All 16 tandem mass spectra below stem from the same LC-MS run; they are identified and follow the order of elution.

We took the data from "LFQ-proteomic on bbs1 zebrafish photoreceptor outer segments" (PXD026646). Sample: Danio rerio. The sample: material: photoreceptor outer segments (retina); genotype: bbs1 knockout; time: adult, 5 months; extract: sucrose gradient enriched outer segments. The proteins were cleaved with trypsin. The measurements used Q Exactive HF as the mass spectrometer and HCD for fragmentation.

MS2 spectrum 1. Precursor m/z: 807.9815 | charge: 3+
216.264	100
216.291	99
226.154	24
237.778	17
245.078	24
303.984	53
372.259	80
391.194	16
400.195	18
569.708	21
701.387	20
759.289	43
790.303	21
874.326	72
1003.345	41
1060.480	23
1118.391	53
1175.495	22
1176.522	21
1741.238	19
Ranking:
1. RGADDDEDEDEDDEDDVDPKK, 90%
Annotated peaks: 226.154 = int PK, 245.078 = int DE, 372.259 = y3, 400.195 = b4, 701.387 = y6, 759.289 = b7, 874.326 = b8, 1003.345 = b9, 1060.480 = y9, 1118.391 = b10, 1175.495 = y10

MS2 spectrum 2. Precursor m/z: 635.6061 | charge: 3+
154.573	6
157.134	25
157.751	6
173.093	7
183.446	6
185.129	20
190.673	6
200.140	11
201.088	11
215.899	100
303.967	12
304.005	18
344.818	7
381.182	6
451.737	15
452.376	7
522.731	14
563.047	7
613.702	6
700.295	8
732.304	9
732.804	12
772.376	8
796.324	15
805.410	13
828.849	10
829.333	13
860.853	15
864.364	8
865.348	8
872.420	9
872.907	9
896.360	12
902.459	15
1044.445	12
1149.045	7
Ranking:
1. LAEQAERYDDM[Oxidation]ADSM[Oxidation]K, 90%
Annotated peaks: 157.134 = a2, 185.129 = b2, 381.182 = y3, 700.295 = y12-CH4SO^2, 732.304 = y12^2, 732.804 = y12^2+i, 796.324 = y13^2, 828.849 = y14-CH4SO^2, 860.853 = y14^2, 864.364 = y15-CH4SO^2, 896.360 = y15^2

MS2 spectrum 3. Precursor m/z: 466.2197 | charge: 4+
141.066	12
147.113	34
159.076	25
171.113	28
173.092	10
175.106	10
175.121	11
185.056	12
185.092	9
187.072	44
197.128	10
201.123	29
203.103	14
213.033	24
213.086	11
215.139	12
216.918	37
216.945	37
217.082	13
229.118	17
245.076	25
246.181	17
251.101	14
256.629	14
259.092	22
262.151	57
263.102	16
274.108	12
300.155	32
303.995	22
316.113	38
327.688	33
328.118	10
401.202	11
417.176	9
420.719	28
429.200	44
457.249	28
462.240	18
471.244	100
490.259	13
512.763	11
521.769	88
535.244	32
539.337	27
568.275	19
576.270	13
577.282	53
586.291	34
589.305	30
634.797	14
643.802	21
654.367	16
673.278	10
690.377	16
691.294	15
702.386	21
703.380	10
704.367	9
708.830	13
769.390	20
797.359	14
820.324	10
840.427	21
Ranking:
1. LGEEFDETTADDRHVK, 99%
Annotated peaks: 147.113 = y1, 159.076 = int GE-CO, 171.113 = b2, 173.092 = int TA, 175.106 = int TT-CO, 185.092 = int TT-H2O, 187.072 = int GE, 203.103 = int TT, 217.082 = int DE-CO, 245.076 = int DE, 246.181 = y2, 259.092 = int EE, 263.102 = int FD, 300.155 = b3, 316.113 = int GEE, 327.688 = y5^2, 401.202 = a4, 420.719 = y7^2, 429.200 = b4, 462.240 = y8-H2O^2, 471.244 = y8^2, 512.763 = y9-H2O^2, 521.769 = y9^2, 539.337 = y4, 576.270 = b5, 577.282 = y10-H2O^2, 586.291 = y10^2, 634.797 = y11-H2O^2, 643.802 = y11^2, 654.367 = y5, 673.278 = b6-H2O, 691.294 = b6, 708.830 = y12-NH3^2, 769.390 = y6, 820.324 = b7, 840.427 = y7

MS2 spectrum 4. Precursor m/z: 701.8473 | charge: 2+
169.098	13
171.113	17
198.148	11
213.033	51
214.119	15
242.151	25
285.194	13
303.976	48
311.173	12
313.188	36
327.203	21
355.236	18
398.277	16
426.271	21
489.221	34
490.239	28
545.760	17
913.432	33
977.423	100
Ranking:
1. VAAALPGM[Oxidation]DSTPEK, 90%
Annotated peaks: 171.113 = b2, 214.119 = int AAA, 242.151 = b3, 285.194 = a4, 313.188 = b4, 327.203 = int AAAL, 398.277 = a5, 426.271 = b5, 489.221 = y9^2, 545.760 = y10^2, 913.432 = y9-CH4SO, 977.423 = y9

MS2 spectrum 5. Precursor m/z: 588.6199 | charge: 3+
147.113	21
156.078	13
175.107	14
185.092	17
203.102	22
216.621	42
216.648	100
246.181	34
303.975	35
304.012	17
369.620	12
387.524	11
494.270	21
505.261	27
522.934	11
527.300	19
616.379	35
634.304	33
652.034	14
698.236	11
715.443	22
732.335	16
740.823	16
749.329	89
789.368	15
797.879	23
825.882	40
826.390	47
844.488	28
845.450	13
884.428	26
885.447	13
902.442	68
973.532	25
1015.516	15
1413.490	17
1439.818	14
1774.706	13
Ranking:
1. LGLMRDDTIDEGSDVK, 99%
Annotated peaks: 147.113 = y1, 246.181 = y2, 505.261 = y5, 634.304 = y6, 740.823 = y13^2, 749.329 = y7, 825.882 = y15^2, 826.390 = y15^2+i, 884.428 = b8-H2O, 902.442 = b8, 1015.516 = b9

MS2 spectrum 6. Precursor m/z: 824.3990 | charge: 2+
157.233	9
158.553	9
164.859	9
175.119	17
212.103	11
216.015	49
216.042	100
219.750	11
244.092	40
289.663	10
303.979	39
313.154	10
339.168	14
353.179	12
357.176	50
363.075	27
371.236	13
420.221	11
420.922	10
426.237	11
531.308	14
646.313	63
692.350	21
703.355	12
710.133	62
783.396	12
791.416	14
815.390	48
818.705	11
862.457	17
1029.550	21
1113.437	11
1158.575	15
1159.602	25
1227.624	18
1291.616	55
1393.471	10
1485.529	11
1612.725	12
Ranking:
1. QDLPNAM[Oxidation]AVSELTDK, 90%
Annotated peaks: 244.092 = b2, 339.168 = b3-H2O, 357.176 = b3, 646.313 = y12^2, 692.350 = y6, 791.416 = y7, 815.390 = prec-H2O^2, 862.457 = y8, 1227.624 = y12-CH4SO, 1291.616 = y12

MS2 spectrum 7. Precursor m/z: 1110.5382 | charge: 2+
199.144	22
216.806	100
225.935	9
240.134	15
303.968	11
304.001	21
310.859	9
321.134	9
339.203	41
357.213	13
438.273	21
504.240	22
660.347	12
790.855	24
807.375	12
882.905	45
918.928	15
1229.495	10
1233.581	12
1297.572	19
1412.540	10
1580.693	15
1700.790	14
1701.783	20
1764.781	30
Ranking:
1. VVVSAPSPDAPM[Oxidation]FVM[Oxidation]GVNQDK, 90%
Annotated peaks: 199.144 = b2, 357.213 = int VVSA, 438.273 = b5-H2O, 504.240 = y4, 790.855 = y14^2, 807.375 = y7, 882.905 = y16^2, 1233.581 = y11-CH4SO, 1297.572 = y11, 1580.693 = y14, 1700.790 = y16-CH4SO, 1701.783 = y16-CH4SO+i, 1764.781 = y16

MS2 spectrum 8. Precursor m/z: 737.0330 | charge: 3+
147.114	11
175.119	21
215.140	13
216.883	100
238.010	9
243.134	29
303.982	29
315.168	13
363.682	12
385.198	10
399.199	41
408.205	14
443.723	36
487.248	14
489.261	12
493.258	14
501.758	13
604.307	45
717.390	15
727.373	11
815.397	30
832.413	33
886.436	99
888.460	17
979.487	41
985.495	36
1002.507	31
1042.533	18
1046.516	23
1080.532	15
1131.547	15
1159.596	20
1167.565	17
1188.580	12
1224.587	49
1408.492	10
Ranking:
1. RGTGGVDTAAVGSTFDISNLDR, 90%
Annotated peaks: 175.119 = y1, 315.168 = int ISN, 363.682 = b8-H2O^2, 399.199 = b9-H2O^2, 408.205 = b9^2, 443.723 = b10^2, 493.258 = b11^2, 604.307 = y5, 717.390 = y6, 815.397 = b9, 832.413 = y7, 886.436 = b10, 979.487 = y8, 1042.533 = b12, 1080.532 = y9, 1167.565 = y10, 1224.587 = y11

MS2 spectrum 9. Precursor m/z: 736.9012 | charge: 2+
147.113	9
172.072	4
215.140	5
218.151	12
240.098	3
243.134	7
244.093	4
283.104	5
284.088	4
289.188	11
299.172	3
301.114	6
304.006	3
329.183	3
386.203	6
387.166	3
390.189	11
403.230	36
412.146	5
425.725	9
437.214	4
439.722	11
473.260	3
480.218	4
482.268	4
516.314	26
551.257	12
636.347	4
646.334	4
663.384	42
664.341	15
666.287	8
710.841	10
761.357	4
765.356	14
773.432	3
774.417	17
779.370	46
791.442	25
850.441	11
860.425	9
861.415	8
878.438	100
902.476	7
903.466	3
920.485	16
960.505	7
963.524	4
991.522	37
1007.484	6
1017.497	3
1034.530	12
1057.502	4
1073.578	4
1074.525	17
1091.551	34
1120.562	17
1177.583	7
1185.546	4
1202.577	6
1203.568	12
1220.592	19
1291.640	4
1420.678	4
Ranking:
1. SLQALGEVISAEQK, 90%
Annotated peaks: 147.113 = y1, 329.183 = b3, 386.203 = y3-H2O, 903.466 = y8, 960.505 = y9, 1073.578 = y10
Further peaks fit a co-eluting peptide: LGEHNIDVLEGNEQFINAAK, charge 3, m/z 737.71; its peaks: 218.151 = y2, 289.188 = y3, 403.230 = y4, 437.214 = b4, 516.314 = y5, 551.257 = b5, 663.384 = y6, 664.341 = b6, 779.370 = b7, 791.442 = y7, 878.438 = b8, 920.485 = y8, 991.522 = b9, 1034.530 = y9, 1091.551 = y10, 1120.562 = b10, 1177.583 = b11, 1220.592 = y11, 1420.678 = b13

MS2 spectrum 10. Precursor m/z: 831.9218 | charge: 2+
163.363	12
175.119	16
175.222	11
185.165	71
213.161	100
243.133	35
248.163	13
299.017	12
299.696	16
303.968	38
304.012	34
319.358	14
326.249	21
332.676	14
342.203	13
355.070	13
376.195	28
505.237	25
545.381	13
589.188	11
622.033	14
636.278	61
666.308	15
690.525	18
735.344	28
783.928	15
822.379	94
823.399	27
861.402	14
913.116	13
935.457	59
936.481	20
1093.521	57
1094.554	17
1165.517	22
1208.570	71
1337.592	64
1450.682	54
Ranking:
1. IVLEDGTLSVMEGSGR, 99%
Annotated peaks: 175.119 = y1, 185.165 = a2, 213.161 = b2, 243.133 = int LE, 326.249 = b3, 342.203 = int VLE, 376.195 = y4, 505.237 = y5, 636.278 = y6, 735.344 = y7, 822.379 = y8, 823.399 = prec-NH3^2, 935.457 = y9, 1093.521 = y11, 1208.570 = y12, 1337.592 = y13, 1450.682 = y14

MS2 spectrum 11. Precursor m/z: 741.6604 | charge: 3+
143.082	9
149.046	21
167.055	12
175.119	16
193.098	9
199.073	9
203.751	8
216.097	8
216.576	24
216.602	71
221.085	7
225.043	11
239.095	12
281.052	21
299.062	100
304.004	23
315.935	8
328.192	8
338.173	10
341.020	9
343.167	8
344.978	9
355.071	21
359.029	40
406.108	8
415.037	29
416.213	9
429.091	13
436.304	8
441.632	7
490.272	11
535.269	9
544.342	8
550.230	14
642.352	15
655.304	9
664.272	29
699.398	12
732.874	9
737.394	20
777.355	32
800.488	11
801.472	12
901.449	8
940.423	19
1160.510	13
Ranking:
1. AAEYQLNDSAGYYLNEMDR, 90%
Annotated peaks: 143.082 = b2, 175.119 = y1, 550.230 = y4, 664.272 = y5, 777.355 = y6, 940.423 = y7, 1160.510 = y9

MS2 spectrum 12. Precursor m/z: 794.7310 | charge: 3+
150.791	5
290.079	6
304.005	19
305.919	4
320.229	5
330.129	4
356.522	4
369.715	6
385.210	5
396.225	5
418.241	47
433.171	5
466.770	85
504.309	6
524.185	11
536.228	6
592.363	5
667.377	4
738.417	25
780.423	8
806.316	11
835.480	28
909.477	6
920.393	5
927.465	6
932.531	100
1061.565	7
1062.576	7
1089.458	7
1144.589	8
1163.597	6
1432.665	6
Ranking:
1. FSC[Carbamidomethyl]EPAGGLTSLTEPPPGPGVGVR, 90%
Annotated peaks: 290.079 = int C[Carbamidomethyl]E, 369.715 = y8^2, 396.225 = int PAGGL, 418.241 = y9^2, 466.770 = y10^2, 524.185 = b4, 738.417 = y8, 780.423 = y16-NH3^2, 806.316 = b8, 835.480 = y9, 932.531 = y10, 1061.565 = y11, 1062.576 = y11+i, 1089.458 = b11-H2O, 1144.589 = y12-H2O, 1432.665 = b14-H2O

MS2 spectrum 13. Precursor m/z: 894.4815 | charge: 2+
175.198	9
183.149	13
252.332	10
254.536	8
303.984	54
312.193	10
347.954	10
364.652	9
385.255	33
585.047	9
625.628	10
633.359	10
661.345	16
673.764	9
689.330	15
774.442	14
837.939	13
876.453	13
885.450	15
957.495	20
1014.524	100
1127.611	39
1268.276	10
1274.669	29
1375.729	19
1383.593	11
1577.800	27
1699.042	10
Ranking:
1. LPTTTFIGGDESALPLR, 99%
Annotated peaks: 183.149 = a2, 312.193 = b3, 385.255 = y3, 633.359 = a6, 661.345 = b6, 774.442 = b7, 837.939 = y16^2, 957.495 = y9, 1014.524 = y10, 1127.611 = y11, 1274.669 = y12, 1375.729 = y13, 1577.800 = y15

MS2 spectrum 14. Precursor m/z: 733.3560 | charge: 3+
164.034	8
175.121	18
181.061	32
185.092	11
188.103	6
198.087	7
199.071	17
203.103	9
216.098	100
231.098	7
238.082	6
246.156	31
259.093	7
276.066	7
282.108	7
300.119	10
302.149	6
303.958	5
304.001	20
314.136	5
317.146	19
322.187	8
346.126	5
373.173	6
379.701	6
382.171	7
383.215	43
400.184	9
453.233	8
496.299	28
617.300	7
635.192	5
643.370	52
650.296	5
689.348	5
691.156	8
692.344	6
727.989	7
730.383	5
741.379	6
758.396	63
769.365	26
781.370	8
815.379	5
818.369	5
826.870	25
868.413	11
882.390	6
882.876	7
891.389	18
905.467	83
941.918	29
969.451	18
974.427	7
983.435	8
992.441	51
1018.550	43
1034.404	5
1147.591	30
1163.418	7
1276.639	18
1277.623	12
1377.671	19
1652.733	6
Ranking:
1. TAEAVDDIPFGITSDDSVFAK, 90%
Annotated peaks: 373.173 = b4, 692.344 = y13^2, 781.370 = y7, 815.379 = b8, 868.413 = y8, 969.451 = y9
Further peaks fit a co-eluting peptide: SQTTEDC[Carbamidomethyl]TEELFDFLHAR, charge 3, m/z 733.66; its peaks: 175.121 = y1, 216.098 = b2, 246.156 = y2, 317.146 = b3, 383.215 = y3, 496.299 = y4, 643.370 = y5, 758.396 = y6, 905.467 = y7, 1018.550 = y8, 1147.591 = y9, 1276.639 = y10, 1652.733 = y13

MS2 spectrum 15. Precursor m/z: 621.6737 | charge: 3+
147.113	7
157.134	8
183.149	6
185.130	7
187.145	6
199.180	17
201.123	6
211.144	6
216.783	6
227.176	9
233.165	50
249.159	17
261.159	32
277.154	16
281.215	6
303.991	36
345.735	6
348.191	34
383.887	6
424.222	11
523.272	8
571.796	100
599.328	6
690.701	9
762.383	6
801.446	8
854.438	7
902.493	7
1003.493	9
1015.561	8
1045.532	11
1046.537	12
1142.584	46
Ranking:
1. LFYLALPPSVYHDVTK, 90%
Annotated peaks: 147.113 = y1, 157.134 = int LA-CO, 183.149 = int LP-CO, 185.130 = int LA, 201.123 = int VT, 211.144 = int LP, 233.165 = a2, 249.159 = int YL-CO, 261.159 = b2, 277.154 = int YL, 348.191 = int YLA, 424.222 = b3, 523.272 = y9^2, 571.796 = y10^2, 762.383 = y6, 1045.532 = y9, 1046.537 = y9+i, 1142.584 = y10

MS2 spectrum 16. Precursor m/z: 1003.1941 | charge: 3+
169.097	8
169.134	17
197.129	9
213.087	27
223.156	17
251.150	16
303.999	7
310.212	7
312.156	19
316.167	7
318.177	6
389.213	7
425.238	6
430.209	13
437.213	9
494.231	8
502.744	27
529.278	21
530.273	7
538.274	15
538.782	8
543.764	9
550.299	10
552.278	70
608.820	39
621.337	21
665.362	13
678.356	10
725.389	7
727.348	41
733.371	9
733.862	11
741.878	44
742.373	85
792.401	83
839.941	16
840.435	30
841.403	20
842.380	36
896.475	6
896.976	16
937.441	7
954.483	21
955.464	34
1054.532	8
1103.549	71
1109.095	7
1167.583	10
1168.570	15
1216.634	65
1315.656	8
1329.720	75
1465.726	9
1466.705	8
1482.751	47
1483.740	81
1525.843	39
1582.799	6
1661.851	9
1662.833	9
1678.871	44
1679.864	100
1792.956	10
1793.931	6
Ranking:
1. HIADLAGNPDVILPVPAFNVINGGSHAGNK, 99%
Annotated peaks: 169.097 = int PA, 169.134 = int PV-CO, 197.129 = int PV, 213.087 = int PD, 223.156 = a2, 251.150 = b2, 310.212 = int LPV, 312.156 = int PDV, 316.167 = int PAF, 318.177 = y3, 389.213 = y4, 425.238 = int PDVI, 430.209 = int PAFN, 437.213 = b4, 494.231 = b10-NH3^2, 502.744 = b10^2, 529.278 = int PAFNV, 543.764 = b11-NH3^2, 550.299 = b5, 552.278 = b11^2, 608.820 = b12^2, 621.337 = b6, 665.362 = b13^2, 678.356 = b7, 727.348 = y8, 733.371 = y15-NH3^2, 741.878 = y15^2, 792.401 = b8, 839.941 = y17^2, 896.475 = y18^2, 937.441 = y10-NH3, 954.483 = y10, 1103.549 = b11, 1167.583 = y12, 1216.634 = b12, 1329.720 = b13, 1465.726 = y15-NH3, 1482.751 = y15, 1525.843 = b15, 1661.851 = y17-NH3, 1678.871 = y17